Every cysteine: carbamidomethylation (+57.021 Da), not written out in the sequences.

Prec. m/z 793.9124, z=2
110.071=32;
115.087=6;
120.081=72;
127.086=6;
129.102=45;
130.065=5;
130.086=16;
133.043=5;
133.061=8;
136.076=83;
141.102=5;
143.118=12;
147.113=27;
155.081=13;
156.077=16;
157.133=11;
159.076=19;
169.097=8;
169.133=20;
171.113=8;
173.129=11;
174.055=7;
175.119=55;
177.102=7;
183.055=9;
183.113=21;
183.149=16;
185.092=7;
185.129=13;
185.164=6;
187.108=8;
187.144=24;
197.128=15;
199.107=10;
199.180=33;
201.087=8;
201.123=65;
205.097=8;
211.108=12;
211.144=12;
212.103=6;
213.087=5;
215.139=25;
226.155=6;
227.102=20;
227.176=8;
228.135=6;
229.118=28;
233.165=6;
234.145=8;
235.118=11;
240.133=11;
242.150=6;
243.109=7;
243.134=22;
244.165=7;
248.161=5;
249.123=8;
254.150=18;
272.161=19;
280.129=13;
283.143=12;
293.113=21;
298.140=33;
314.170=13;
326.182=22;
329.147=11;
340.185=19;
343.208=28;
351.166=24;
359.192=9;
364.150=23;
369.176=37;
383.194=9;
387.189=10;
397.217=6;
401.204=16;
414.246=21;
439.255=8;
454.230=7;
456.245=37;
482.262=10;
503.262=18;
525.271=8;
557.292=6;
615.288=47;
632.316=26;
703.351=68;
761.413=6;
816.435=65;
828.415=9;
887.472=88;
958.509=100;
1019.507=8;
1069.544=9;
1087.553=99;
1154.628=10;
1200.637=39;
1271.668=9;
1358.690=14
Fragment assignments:
175.119 → y1
343.208 → y3
414.246 → y4
632.316 → y5
703.351 → y6
816.435 → y7
887.472 → y8
958.509 → y9
1087.553 → y10
1200.637 → y11
1271.668 → y12
229.118 → b2
387.189 → b4
326.182 → y3-NH3
397.217 → y4-NH3
615.288 → y5-NH3
1069.544 → y10-H2O
211.108 → b2-H2O
298.140 → b3-H2O
369.176 → b4-H2O
482.262 → b5-H2O
201.123 → a2
359.192 → a4
141.102 → internal AP-CO
157.133 → internal AL-CO
159.076 → internal SA
169.097 → internal AP
185.129 → internal AL
187.108 → internal VS
201.087 → internal EA
215.139 → internal LE-CO
240.133 → internal APA
243.134 → internal LE
254.150 → internal SAL-H2O
272.161 → internal SAL
314.170 → internal ALE
401.204 → internal SALE
Peptide call: EVSALEAALAW[Dioxidation]APAR, highly likely
Modifications: dioxidation on W11
Formula: C70H111N19O23
Monoisotopic mass: 1585.8100 Da
Error: +0.1 ppm

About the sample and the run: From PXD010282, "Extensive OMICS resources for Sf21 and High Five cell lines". Species in the dataset: Spodoptera frugiperda and Trichoplusia ni. Sample details: strain: Sf21; material: cells; extract: tryptic peptides, high pH reversed-phase prefractionated; method: MaxQuant Andromeda peak list, HCD FTMS. Cleaved with trypsin. The peak lists were processed by MaxQuant, which moves fragments of known charge to their 1+ m/z.